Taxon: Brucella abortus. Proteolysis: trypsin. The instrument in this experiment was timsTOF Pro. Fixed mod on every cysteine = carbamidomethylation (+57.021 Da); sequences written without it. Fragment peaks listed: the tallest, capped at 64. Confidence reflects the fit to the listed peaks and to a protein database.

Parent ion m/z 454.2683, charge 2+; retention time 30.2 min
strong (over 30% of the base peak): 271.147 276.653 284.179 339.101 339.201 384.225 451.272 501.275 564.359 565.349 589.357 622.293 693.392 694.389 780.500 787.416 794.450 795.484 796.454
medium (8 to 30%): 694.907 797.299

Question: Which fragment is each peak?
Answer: y3 at 451.27; y4 at 564.36; y5 at 693.39; y6 at 794.45

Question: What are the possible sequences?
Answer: LTELYLR - near certain

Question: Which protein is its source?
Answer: Amino acid ABC transporter, periplasmic amino acid-binding protein (BruAb1_0321, Q57F63), residues 267 to 273.

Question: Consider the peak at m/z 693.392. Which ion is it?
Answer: It is y5 at m/z 693.392: the last 5 residues (ELYLR), charge 1+.

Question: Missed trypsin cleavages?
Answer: No site was missed.